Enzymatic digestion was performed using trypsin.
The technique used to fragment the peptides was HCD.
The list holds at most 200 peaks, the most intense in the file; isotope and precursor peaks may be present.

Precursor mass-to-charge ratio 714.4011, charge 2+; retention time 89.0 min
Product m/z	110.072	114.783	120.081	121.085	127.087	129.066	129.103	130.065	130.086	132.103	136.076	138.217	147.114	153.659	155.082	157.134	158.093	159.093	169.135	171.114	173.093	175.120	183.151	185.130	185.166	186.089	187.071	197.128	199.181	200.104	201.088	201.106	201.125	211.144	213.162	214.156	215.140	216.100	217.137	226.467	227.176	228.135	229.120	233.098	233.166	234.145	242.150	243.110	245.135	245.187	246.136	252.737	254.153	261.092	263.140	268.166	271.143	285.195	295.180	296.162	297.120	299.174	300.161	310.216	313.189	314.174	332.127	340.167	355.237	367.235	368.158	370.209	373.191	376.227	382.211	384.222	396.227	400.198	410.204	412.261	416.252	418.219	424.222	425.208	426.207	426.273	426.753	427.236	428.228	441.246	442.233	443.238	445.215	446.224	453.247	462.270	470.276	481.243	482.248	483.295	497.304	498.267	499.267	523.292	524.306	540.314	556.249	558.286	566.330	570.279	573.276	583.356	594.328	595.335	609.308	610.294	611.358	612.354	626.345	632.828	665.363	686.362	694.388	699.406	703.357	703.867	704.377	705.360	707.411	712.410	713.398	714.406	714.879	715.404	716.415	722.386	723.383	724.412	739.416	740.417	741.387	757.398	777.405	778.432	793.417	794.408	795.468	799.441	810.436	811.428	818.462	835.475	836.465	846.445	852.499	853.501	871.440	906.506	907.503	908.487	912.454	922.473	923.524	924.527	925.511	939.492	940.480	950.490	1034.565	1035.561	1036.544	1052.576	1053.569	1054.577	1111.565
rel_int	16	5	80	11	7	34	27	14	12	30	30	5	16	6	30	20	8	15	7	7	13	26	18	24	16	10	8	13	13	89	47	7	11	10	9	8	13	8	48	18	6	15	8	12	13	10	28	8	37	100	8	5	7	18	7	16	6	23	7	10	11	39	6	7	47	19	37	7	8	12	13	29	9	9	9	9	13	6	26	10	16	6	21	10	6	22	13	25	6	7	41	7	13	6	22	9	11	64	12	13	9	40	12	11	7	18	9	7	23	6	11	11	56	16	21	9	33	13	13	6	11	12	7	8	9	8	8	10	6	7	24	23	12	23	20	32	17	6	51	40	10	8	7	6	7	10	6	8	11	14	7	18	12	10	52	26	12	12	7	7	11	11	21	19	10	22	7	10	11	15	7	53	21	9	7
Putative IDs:
1. GAALNAIQIAEMLL | 99%
Modified residues: none; Chemical formula: C63H110N16O19S; Monoisotopic mass: 1426.7854 Da; Share of listed intensity explained: 44%; Bonds covered: 12 of 13; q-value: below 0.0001
Matched peaks:
129.07	b2
132.10	y1
200.10	b3
201.11	b3 13C
227.18	y2-H2O
245.19	y2
285.20	a4
295.18	b4-H2O
296.16	internal IAE-H2O
299.17	internal ALN
313.19	b4
314.17	internal IAE
332.13	internal AEM
355.24	internal IQI
370.21	internal AALN
376.23	y3
410.20	b5-NH3
426.27	internal AIQI
427.24	b5
442.23	internal QIAE
443.24	internal QIAE 13C
445.22	internal IAEM
470.28	a6
481.24	b6-NH3
482.25	b6-NH3 13C
498.27	b6
499.27	b6 13C
583.36	a7
594.33	b7-NH3
595.34	b7-NH3 13C
611.36	b7
714.41	prec²⁺
722.39	b8-NH3
723.38	b8-NH3 13C
739.42	b8
740.42	b8 13C
799.44	y7-H2O
835.48	b9-NH3
852.50	b9
853.50	b9 13C
906.51	b10-NH3
907.50	b10-NH3 13C
923.52	b10
924.53	b10 13C
1034.57	b11-H2O
1035.56	b11-NH3
1052.58	b11